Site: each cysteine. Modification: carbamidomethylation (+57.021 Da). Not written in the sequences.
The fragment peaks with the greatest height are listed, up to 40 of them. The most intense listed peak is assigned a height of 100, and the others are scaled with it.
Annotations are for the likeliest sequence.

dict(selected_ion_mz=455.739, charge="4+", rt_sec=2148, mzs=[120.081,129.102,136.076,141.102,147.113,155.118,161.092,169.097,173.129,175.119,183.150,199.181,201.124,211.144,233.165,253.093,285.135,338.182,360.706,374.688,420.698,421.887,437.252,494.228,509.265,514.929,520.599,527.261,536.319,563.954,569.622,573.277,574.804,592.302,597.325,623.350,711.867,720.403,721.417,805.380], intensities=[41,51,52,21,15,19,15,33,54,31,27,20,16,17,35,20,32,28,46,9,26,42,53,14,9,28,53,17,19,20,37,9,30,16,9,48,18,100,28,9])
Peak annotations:
mz,ion
120.081,imm(F)
136.076,imm(Y)
175.119,y1
233.165,a2
253.093,internal HD
285.135,internal FH
338.182,y2
360.706,y6++
420.698,b7-NH3++
437.252,y3
520.599,y13+++
536.319,y4
569.622,y14+++
623.350,y5
711.867,y12++
720.403,y6
Peptide call: LFHDKESDKPSVVYR (confidence 99%)
Modified residues: none
Chemical formula: C82H126N22O25
Calculated monoisotopic mass: 1818.9264 Da
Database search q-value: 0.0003
Specificity: one end was not made by the enzyme

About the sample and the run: Cleaved with trypsin. Mass spectrometer Q Exactive, fragmentation HCD.